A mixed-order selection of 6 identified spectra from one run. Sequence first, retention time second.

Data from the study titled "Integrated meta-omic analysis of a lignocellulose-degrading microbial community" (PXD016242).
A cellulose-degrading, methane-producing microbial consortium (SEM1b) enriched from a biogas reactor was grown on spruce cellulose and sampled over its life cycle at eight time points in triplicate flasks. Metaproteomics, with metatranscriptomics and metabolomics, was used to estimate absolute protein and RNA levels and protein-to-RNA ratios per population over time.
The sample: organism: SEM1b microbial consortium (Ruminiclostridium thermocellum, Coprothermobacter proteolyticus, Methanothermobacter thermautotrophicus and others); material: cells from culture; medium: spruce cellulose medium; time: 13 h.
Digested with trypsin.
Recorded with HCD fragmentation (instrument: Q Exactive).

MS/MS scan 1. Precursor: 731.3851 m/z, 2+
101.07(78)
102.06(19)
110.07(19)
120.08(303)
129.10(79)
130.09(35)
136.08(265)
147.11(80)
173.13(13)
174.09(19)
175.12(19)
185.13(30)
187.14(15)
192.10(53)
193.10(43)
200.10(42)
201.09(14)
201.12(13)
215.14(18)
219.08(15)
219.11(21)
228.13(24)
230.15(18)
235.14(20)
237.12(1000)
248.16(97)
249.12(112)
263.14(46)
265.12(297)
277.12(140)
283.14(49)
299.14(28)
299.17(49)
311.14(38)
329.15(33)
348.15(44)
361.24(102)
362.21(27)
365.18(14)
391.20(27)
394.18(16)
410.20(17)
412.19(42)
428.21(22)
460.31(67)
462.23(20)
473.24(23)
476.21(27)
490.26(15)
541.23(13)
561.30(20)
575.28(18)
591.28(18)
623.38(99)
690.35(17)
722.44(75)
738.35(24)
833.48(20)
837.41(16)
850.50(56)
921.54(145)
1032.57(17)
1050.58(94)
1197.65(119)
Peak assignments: 147.11 = y1, 248.16 = y2, 361.24 = y3, 460.31 = y4, 623.38 = y5, 722.44 = y6, 850.50 = y7, 921.54 = y8, 1050.58 = y9, 1197.65 = y10, 265.12 = b2, 412.19 = b3, 541.23 = b4, 129.10 = y1-H2O, 130.09 = y1-NH3, 230.15 = y2-H2O, 833.48 = y7-NH3, 1032.57 = y9-H2O, 394.18 = b3-H2O, 237.12 = a2, 187.14 = int. LT-CO, 200.10 = int. AQ, 201.09 = int. EA, 215.14 = int. LT, 228.13 = int. QV, 235.14 = int. VY-CO, 249.12 = int. FE-CO, 263.14 = int. VY, 277.12 = int. FE, 283.14 = int. YF-CO, 299.17 = int. AQV, 311.14 = int. YF, 329.15 = int. EAQ, 348.15 = int. FEA, 362.21 = int. VYV, 391.20 = int. QVY, 428.21 = int. EAQV, 462.23 = int. AQVY, 476.21 = int. FEAQ, 490.26 = int. QVYV, 101.07 = immonium Q, 102.06 = immonium E, 120.08 = immonium F, 136.08 = immonium Y
Peptide: TYFEAQVYVLTK
Estimated probability: 0.99
Eluted at 32.2 min

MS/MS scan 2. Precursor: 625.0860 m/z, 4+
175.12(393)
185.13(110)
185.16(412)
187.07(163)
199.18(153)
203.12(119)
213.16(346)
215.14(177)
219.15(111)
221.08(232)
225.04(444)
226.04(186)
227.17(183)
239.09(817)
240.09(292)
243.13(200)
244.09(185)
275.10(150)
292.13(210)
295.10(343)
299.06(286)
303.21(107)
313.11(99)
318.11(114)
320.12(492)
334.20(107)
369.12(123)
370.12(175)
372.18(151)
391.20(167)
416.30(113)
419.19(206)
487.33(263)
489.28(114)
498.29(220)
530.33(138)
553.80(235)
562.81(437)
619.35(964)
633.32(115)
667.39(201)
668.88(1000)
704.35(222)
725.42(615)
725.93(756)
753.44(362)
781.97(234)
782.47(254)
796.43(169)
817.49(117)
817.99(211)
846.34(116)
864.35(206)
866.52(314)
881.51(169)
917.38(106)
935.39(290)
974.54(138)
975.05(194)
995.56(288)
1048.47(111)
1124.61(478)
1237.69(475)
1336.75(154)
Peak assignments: 175.12 = y1, 303.21 = y2, 416.30 = y3, 487.33 = y4, 753.44 = y6, 866.52 = y7, 995.56 = y8, 498.29 = y8++, 1124.61 = y9, 562.81 = y9++, 1237.69 = y10, 619.35 = y10++, 1336.75 = y11, 668.88 = y11++, 725.42 = y12++, 781.97 = y13++, 817.49 = y14++, 881.51 = y16++, 974.54 = y18++, 320.12 = b3, 419.19 = b4, 864.35 = b9, 935.39 = b10, 1048.47 = b11, 489.28 = y8-H2O++, 553.80 = y9-H2O++, 846.34 = b9-H2O, 917.38 = b10-H2O, 292.13 = a3, 391.20 = a4, 185.13 = int. AI, 185.16 = int. LV-CO, 187.07 = int. GE, 199.18 = int. IL-CO, 213.16 = int. LV, 215.14 = int. LE-CO, 227.17 = int. IL, 243.13 = int. LE, 244.09 = int. GEG, 318.11 = int. MGE, 372.18 = int. LEE, 725.93 = y12++ iso1, 782.47 = y13++ iso1, 817.99 = y14++ iso1, 975.05 = y18++ iso1
Peptide: N[Deamidated]GFVMGEGAAILVLEELEHALKR
Estimated probability: 0.98
Eluted at 70.9 min

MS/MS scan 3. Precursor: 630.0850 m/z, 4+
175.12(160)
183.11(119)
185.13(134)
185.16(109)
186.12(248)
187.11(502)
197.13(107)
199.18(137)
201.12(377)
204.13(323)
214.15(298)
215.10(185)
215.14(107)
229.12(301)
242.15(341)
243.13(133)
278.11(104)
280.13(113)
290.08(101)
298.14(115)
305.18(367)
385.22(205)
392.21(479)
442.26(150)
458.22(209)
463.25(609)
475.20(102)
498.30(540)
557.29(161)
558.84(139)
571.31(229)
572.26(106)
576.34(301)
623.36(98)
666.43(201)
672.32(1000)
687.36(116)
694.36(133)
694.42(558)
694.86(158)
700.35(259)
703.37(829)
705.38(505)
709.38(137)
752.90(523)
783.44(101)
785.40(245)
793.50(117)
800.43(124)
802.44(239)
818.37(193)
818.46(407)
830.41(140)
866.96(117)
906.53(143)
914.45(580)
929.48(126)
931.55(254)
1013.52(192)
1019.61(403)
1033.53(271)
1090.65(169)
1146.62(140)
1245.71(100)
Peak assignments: 204.13 = y2, 305.18 = y3, 392.21 = y4, 463.25 = y5, 576.34 = y6, 705.38 = y7, 818.46 = y8, 931.55 = y9, 558.84 = y10++, 1245.71 = y11, 623.36 = y11++, 703.37 = y12++, 752.90 = y13++, 802.44 = y14++, 866.96 = y15++, 215.10 = b2, 442.26 = b4, 557.29 = b5, 672.32 = b6, 785.40 = b7, 914.45 = b8, 1013.52 = b9, 186.12 = y2-H2O, 694.36 = y12-H2O++, 694.86 = y12-NH3++, 187.11 = a2, 185.13 = int. IA, 201.12 = int. DI-CO, 215.14 = int. IE-CO, 229.12 = int. DI, 243.13 = int. IE, 290.08 = int. C[Carbamidomethyl]E, 458.22 = int. KVDD, 475.20 = int. C[Carbamidomethyl]EK[Carbamidomethyl]
Peptide: DVKVDDIEVVC[Carbamidomethyl]EK[Carbamidomethyl]LLEIASTGK
Estimated probability: 0.90
Eluted at 50.6 min

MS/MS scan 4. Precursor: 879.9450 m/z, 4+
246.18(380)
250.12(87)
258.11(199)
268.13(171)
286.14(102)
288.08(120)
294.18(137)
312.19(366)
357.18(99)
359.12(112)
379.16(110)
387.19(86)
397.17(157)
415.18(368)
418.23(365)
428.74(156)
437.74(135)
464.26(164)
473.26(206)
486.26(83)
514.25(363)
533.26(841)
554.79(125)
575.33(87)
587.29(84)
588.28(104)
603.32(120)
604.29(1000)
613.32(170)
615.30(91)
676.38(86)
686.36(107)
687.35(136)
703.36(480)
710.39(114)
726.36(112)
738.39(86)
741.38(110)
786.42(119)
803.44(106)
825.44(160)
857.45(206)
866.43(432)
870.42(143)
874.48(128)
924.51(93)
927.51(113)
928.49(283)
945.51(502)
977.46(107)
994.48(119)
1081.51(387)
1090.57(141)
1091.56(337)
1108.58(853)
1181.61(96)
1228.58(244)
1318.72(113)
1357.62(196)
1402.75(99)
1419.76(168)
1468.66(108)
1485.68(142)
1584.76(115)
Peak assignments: 246.18 = y2, 418.23 = y4, 533.26 = y5, 604.29 = y6, 703.36 = y7, 866.43 = y8, 994.48 = y9, 1081.51 = y10, 1228.58 = y11, 1357.62 = y12, 1485.68 = y13, 1584.76 = y14, 803.44 = b7, 874.48 = b8, 437.74 = b8++, 945.51 = b9, 473.26 = b9++, 1108.58 = b10, 554.79 = b10++, 603.32 = b11++, 1318.72 = b12, 1419.76 = b13, 710.39 = b13++, 977.46 = y9-NH3, 1468.66 = y13-NH3, 587.29 = b5-H2O, 588.28 = b5-NH3, 686.36 = b6-H2O, 687.35 = b6-NH3, 786.42 = b7-NH3, 857.45 = b8-NH3, 428.74 = b8-H2O++, 927.51 = b9-H2O, 928.49 = b9-NH3, 464.26 = b9-H2O++, 1090.57 = b10-H2O, 1091.56 = b10-NH3, 258.11 = int. QE, 268.13 = int. TPS-H2O, 286.14 = int. TPS, 288.08 = int. N[Deamidated]GD, 294.18 = int. PIT-H2O, 312.19 = int. PIT, 357.18 = int. VQE, 359.12 = int. AN[Deamidated]GD, 379.16 = int. SQY, 387.19 = int. TPST, 415.18 = int. PSTE, 514.25 = int. PSTEV, 575.33 = int. PHVVAA, 613.32 = int. PSTEVV
Peptide: QIEPHVVAAYPITPSTEVVQEFSQYVAN[Deamidated]GDVK
Estimated probability: 0.99
Eluted at 47.9 min

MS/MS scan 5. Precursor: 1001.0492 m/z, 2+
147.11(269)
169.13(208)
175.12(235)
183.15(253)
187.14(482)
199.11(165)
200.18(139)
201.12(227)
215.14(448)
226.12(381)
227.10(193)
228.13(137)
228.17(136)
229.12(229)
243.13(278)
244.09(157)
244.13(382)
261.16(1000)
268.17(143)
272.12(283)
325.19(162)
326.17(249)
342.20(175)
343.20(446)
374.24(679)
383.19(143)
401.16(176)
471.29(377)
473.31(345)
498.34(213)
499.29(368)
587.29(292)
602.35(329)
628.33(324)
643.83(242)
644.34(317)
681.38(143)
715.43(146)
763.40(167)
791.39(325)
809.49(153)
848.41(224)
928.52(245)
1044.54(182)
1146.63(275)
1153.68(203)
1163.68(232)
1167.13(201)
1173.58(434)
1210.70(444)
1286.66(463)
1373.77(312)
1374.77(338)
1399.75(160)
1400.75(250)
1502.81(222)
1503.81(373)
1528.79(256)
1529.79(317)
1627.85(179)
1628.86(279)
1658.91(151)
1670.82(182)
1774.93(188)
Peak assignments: 147.11 = y1, 261.16 = y2, 374.24 = y3, 473.31 = y4, 602.35 = y5, 715.43 = y6, 1153.68 = y10, 1210.70 = y11, 1373.77 = y12, 1502.81 = y13, 1658.91 = y15, 228.17 = b2, 343.20 = b3, 499.29 = b5, 628.33 = b6, 791.39 = b7, 848.41 = b8, 1044.54 = b10, 1173.58 = b11, 587.29 = b11++, 1286.66 = b12, 643.83 = b12++, 1399.75 = b13, 1528.79 = b14, 1627.85 = b15, 244.13 = y2-NH3, 325.19 = b3-H2O, 326.17 = b3-NH3, 383.19 = b4-NH3, 200.18 = a2, 471.29 = a5, 763.40 = a7, 201.12 = int. VE-CO, 215.14 = int. EL-CO, 228.13 = int. LN, 229.12 = int. VE, 243.13 = int. EL, 272.12 = int. VN[Deamidated]G, 342.20 = int. VEL, 401.16 = int. N[Deamidated]GVE, 681.38 = int. PVELIE, 644.34 = b12++ iso1, 1374.77 = y12 iso1, 1400.75 = b13 iso1, 1503.81 = y13 iso1, 1529.79 = b14 iso1, 1628.86 = b15 iso1
Peptide: KVN[Deamidated]GVEYGPVELIEVLNK
Estimated probability: 0.98
Eluted at 43.4 min

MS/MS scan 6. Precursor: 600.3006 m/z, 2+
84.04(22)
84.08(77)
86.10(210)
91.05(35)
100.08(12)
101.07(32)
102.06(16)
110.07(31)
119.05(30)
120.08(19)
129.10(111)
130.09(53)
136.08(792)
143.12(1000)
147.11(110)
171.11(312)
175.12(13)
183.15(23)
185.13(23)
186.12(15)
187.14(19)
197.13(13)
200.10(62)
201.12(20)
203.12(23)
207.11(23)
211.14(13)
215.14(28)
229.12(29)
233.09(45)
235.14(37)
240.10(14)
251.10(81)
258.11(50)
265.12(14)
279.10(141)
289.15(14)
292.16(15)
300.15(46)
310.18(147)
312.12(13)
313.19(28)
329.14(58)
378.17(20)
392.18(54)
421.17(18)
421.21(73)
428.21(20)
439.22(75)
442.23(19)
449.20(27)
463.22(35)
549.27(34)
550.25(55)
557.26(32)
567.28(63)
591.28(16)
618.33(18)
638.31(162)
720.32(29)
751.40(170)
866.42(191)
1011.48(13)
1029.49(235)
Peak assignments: 147.11 = y1, 310.18 = y2, 439.22 = y3, 567.28 = y4, 638.31 = y5, 751.40 = y6, 866.42 = y7, 1029.49 = y8, 171.11 = b2, 449.20 = b4, 129.10 = y1-H2O, 130.09 = y1-NH3, 292.16 = y2-H2O, 421.21 = y3-H2O, 549.27 = y4-H2O, 550.25 = y4-NH3, 1011.48 = y8-H2O, 143.12 = a2, 185.13 = int. LA, 200.10 = int. AQ, 201.12 = int. DL-CO, 229.12 = int. DL, 251.10 = int. YD-CO, 258.11 = int. QQ[Deamidated], 279.10 = int. YD, 300.15 = int. DLA, 313.19 = int. LAQ, 329.14 = int. AQQ[Deamidated], 378.17 = int. VYD, 392.18 = int. YDL, 421.17 = int. QQ[Deamidated]Y, 428.21 = int. DLAQ, 442.23 = int. LAQQ[Deamidated], 463.22 = int. YDLA, 84.04 = immonium Q-NH3, 84.08 = immonium K-NH3, 86.10 = immonium L/I, 101.07 = immonium Q, 136.08 = immonium Y
Peptide: AVYDLAQQ[Deamidated]YK
Estimated probability: 0.98
Eluted at 19.3 min